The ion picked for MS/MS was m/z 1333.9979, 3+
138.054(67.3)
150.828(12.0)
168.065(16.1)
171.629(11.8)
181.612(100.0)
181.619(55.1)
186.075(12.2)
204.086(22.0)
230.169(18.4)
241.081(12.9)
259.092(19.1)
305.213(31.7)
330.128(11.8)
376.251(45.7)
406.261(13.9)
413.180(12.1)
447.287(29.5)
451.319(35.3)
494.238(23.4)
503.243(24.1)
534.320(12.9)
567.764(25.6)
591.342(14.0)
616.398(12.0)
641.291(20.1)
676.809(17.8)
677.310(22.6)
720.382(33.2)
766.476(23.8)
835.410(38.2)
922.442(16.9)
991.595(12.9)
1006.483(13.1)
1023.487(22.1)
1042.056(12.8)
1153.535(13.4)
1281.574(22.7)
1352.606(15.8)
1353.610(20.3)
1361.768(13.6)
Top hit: (tmtpro)-AASGEDSTEEALAAAAAPWEGGPVPGVDRS(ph)PFAK(tmtpro), 90%
Chemical formula: C160[13C]14H270N41[15N]4O60P
Theoretical neutral mass: 3998.9548 Da
Precursor mass error: +4.3 ppm
Bond coverage: 12 of 33
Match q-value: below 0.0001
Protein: WASH complex subunit 2A (WASHC2A, Q641Q2)
Protein positions: 1085-1118
Peak annotations:
138.054(67.3) (?)
150.828(12.0) (?)
168.065(16.1) (?)
171.629(11.8) (?)
181.612(100.0) (?)
181.619(55.1) (?)
186.075(12.2) (?)
204.086(22.0) (?)
230.169(18.4) (?)
241.081(12.9) (?)
259.092(19.1) (?)
305.213(31.7) (whole tag)
330.128(11.8) (internal EEA)
376.251(45.7) (b1)
406.261(13.9) (?)
413.180(12.1) (internal PWE)
447.287(29.5) (b2)
451.319(35.3) (y1)
494.238(23.4) (?)
503.243(24.1) (?)
534.320(12.9) (b3)
567.764(25.6) (?)
591.342(14.0) (b4)
616.398(12.0) (?)
641.291(20.1) (?)
676.809(17.8) (?)
677.310(22.6) (?)
720.382(33.2) (b5)
766.476(23.8) (y4)
835.410(38.2) (b6)
922.442(16.9) (b7)
991.595(12.9) (y6-H3PO4)
1006.483(13.1) (?)
1023.487(22.1) (b8)
1042.056(12.8) (?)
1153.535(13.4) (?)
1281.574(22.7) (b10)
1352.606(15.8) (b11)
1353.610(20.3) (b11 M+1)
1361.768(13.6) (?)

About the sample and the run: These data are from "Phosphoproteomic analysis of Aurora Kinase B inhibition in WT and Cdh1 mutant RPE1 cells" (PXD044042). Biological source: Homo sapiens. Conditions of this sample: strain: RPE1; material: cells; tmt mix: wild type and Cdh1 mutant, barasertib and untreated. The peptides result from digestion with trypsin. Peptides were fragmented with HCD and the spectra were recorded on Orbitrap Eclipse.